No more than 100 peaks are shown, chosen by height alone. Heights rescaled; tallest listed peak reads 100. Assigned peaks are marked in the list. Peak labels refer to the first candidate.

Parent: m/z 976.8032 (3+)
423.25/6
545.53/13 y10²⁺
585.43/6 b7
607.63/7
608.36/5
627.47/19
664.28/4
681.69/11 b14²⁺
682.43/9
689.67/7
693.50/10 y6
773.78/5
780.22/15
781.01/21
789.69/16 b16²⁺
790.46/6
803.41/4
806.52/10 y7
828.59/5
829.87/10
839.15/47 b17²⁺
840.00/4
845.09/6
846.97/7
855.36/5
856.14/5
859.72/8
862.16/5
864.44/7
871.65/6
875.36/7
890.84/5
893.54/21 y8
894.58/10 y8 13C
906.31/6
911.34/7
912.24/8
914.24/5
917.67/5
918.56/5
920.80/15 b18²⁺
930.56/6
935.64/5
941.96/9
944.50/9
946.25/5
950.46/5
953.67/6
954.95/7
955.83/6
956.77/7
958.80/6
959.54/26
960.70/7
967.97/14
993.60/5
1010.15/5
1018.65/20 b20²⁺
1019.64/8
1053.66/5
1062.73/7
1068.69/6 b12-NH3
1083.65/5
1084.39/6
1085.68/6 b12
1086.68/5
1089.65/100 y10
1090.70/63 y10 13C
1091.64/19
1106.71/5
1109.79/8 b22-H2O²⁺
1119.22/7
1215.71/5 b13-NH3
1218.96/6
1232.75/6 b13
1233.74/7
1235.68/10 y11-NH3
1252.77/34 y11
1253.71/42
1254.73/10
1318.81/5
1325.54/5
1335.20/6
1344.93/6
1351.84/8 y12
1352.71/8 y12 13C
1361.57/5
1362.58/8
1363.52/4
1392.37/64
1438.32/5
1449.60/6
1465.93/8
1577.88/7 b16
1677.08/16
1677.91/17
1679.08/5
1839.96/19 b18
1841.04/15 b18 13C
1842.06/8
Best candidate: IAGANASGDNLTFESEVYPVSLDAM(+15.99)NVK
Chance of being right: 90%
Modifications: oxidation on M25
Precursor error: +0.6 ppm
Share of listed intensity explained: 42%
Backbone bonds with an ion: 10 of 27
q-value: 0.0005
Protein's organism: Clostridioides difficile
Observed mass: 2927.388 Da

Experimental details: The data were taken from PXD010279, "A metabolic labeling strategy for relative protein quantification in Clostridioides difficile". Organism of origin: Clostridioides difficile 630. Conditions of this sample: strain: 630Δerm; material: cells; extract: cytosolic protein fraction; medium: brain heart infusion (BHI) complex medium; time: late exponential phase; internal standard: 15N-labelled cells grown on 15N-CDCM. Protease for the digest: trypsin. MS/MS on LTQ Orbitrap Velos, fragmentation by CID. Fragment m/z values are accurate only to about 0.5.